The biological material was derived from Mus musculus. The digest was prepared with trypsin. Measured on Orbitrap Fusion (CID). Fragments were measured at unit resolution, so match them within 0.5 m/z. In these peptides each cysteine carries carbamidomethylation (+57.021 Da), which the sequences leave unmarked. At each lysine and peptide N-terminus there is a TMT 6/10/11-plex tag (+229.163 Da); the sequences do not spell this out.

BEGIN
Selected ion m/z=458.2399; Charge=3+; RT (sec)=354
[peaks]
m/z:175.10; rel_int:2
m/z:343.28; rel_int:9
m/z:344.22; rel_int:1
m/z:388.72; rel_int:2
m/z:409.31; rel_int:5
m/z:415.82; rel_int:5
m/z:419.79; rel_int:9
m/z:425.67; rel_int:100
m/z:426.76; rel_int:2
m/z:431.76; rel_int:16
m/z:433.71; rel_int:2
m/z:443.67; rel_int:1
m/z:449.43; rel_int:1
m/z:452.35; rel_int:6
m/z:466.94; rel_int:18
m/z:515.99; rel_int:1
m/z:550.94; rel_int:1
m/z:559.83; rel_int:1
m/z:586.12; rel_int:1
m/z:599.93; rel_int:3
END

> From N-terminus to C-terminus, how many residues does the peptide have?
Residues: 10.

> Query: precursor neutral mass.
The neutral mass is 1371.698 Da, from (m/z − 1.00728) × 3.

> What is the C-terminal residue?
Residue: arginine (R).

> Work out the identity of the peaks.
y3	343.28
prec-H3PO4^3	425.67
prec-H2O^3	452.35
b7-H3PO4^2	466.94
b9^2	599.93

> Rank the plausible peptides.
{"VGRPHSS[+79.9663]PAR": "probable", "VGRPHS[+79.9663]SPAR": "outside chance"}

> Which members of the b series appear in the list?
b9.

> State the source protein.
T-complex protein 11-like protein 1 (Tcp11l1, Q8BTG3), residues 50 to 59.